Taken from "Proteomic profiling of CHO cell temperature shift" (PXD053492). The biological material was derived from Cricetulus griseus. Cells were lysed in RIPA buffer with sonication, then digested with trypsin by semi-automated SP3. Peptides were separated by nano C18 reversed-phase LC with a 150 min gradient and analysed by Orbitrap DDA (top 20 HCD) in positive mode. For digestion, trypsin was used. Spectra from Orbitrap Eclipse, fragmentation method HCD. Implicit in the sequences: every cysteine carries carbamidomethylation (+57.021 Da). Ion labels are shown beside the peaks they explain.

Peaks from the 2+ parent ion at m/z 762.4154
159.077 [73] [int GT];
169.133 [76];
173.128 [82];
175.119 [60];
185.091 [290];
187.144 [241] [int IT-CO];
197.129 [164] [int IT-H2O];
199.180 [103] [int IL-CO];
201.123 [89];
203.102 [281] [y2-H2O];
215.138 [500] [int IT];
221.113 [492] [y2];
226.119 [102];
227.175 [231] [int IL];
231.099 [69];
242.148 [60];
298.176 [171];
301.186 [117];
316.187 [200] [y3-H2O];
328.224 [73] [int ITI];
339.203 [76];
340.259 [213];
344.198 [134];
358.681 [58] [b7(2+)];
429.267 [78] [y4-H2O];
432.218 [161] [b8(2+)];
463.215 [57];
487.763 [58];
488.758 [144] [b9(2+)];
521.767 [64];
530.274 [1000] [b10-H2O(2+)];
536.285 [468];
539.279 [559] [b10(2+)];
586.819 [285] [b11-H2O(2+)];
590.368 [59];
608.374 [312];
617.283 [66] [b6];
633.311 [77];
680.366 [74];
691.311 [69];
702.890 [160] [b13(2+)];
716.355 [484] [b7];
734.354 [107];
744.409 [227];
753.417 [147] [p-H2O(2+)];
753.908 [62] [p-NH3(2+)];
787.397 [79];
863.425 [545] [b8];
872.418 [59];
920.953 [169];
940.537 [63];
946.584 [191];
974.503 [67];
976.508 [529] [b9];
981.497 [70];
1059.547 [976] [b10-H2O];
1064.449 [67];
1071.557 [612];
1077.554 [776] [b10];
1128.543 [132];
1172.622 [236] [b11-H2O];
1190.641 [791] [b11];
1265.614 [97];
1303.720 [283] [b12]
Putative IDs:
  KGTDTNVFITILTT - 99%
Modifications: none
Formula: C68H114N16O23
Error: -5.3 ppm
Neutral mass: 1522.816 Da